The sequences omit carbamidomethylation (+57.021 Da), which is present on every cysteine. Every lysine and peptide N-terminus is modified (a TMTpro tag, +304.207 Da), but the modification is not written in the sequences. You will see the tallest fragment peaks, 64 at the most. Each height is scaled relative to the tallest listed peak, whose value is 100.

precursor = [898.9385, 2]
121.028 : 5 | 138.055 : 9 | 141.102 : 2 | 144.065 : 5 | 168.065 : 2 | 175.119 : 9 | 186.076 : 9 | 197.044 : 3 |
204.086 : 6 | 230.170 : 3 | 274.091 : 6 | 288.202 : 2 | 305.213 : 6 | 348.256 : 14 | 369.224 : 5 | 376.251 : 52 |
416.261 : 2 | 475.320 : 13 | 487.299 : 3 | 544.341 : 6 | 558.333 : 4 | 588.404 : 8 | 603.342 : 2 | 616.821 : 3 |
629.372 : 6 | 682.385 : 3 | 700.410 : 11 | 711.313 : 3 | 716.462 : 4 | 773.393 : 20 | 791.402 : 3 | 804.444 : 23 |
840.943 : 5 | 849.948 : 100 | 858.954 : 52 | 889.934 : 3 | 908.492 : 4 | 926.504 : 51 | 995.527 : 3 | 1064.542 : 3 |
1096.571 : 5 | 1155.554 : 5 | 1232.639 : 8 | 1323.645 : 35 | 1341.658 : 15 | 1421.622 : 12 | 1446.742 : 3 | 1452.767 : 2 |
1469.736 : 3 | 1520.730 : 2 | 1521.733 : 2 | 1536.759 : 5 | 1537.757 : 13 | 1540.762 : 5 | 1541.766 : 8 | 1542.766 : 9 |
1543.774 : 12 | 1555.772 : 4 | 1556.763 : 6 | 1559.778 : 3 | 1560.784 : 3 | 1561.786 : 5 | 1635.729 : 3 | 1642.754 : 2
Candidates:
1) APACS[Phospho]PEAAAAQLR [0.99]
PTMs: phosphorylation on S5
Theoretical neutral mass: 1795.8613 Da
Mass error: +0.7 ppm
Matched intensity: 55%
Protein: F-BAR domain only protein 1 (FCHO1, O14526)
Protein positions: 368-381
Taxon: Homo sapiens
Neutral mass: 1795.862 Da
Residues whose order the peaks leave open: P2-A3, C4-S5, P6-E7
Annotation: parent-H3PO4++ = 849.95; b1 = 376.25; y9 = 926.50; y13-H3PO4 = 1323.65; b5-H3PO4 = 773.39; a1 = 348.26; y13 = 1421.62; y7 = 700.41; y1 = 175.12; tag ion = 305.21; b3 = 544.34; y6 = 629.37; y11-H3PO4 = 1155.55; y5 = 558.33; y9-H2O = 908.49; y10-H3PO4 = 995.53; parent-H2O++ = 889.93; y4 = 487.30; y13++ = 711.31; y2 = 288.20; y3 = 416.26

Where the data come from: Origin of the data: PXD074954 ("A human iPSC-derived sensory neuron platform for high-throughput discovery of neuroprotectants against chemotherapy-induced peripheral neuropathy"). The sample is from Homo sapiens. Proteins were digested with trypsin. The fragmentation method was HCD, and the measurements were made on Orbitrap Ascend.